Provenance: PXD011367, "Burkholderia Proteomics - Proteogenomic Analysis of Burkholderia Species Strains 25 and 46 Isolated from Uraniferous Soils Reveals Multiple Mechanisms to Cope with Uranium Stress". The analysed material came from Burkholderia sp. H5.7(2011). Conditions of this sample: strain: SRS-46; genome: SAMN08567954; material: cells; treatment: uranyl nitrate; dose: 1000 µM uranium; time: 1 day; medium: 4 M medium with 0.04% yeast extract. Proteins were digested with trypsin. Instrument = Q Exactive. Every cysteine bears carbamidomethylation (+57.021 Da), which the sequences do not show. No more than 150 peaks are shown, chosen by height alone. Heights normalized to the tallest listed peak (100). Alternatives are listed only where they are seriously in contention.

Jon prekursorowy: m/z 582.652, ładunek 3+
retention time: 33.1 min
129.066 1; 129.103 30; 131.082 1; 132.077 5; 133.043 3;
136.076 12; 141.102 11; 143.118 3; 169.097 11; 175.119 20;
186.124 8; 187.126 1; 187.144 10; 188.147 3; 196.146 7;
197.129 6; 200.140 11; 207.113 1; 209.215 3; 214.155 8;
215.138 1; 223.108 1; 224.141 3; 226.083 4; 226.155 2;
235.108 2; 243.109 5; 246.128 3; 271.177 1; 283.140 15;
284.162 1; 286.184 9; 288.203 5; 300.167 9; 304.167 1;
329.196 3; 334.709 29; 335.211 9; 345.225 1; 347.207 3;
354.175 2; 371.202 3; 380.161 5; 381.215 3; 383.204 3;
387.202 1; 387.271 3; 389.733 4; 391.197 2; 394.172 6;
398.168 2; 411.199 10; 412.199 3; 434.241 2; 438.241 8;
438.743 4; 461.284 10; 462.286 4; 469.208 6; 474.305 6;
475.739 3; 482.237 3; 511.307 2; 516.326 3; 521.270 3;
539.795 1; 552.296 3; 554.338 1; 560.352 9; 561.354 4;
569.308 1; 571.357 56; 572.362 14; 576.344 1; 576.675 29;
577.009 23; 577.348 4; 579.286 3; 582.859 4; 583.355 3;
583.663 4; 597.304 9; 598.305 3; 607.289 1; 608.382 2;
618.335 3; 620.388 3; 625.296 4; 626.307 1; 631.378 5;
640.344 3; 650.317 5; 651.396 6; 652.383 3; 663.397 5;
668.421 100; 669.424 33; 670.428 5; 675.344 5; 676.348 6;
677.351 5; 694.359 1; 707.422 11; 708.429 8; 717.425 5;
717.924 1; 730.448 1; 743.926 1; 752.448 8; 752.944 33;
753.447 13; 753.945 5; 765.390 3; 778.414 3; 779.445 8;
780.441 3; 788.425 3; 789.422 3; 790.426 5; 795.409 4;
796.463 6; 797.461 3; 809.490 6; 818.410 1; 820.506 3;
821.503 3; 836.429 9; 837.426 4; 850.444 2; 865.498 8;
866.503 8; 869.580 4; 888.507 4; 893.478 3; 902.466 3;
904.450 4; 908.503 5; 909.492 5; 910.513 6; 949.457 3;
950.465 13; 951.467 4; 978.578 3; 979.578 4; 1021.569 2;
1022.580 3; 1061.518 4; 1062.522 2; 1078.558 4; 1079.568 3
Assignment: AKFSYAPANQPPSVIR
Reliability: 0.99
Other contenders: -
PTMs: none; Matched intensity: 36%; Backbone bonds with an ion: 13 of 15; Observed mass: 1744.934 Da; Residues the ladder does not order: A1-K2, A6-P7
Ions assigned: 571.36 (y_5+), 334.71 (y_6++), 175.12 (y_1+), 283.14 (int(PAN)), 572.36 (y_5+ iso1), 950.47 (b_9+), 136.08 (imm(Y)), 169.10 (int(AP)), 200.14 (b_2+), 141.10 (int(AP-CO)), 411.20 (int(PANQ)), 836.43 (b_8+), 286.18 (y_5++), 597.30 (b_5+), 335.21 (y_6++ iso1), 779.45 (y_7-NH3+), 910.51 (y_8+), 796.46 (y_7+), 469.21 (int(FSYA)), 474.31 (y_4+), 243.11 (int(NQ)), 288.20 (y_2+), 380.16 (int(FSY-H2O)), 837.43 (b_8+ iso1), 1061.52 (b_10-NH3+), 951.47 (b_9+ iso1), 389.73 (y_7-H2O++), 893.48 (y_8-NH3+), 765.39 (b_7+), 797.46 (y_7+ iso1), 475.74 (b_9++), 412.20 (int(PANQ) iso1), 347.21 (b_3+), 329.20 (b_3-H2O+), 383.20 (b_7++), 579.29 (b_5-H2O+), 598.31 (b_5+ iso1), 381.22 (int(PPSV)), 387.27 (y_3+), 235.11 (int(FS)), 354.18 (int(APAN)), 434.24 (b_4+), 398.17 (int(FSY)), 1062.52 (b_10-NH3+ iso1), 284.16 (int(PSV)), 569.31 (a_5+), 271.18 (y_2-NH3+), 207.11 (int(FS-CO)), 554.34 (y_5-NH3+), 818.41 (b_8-H2O+)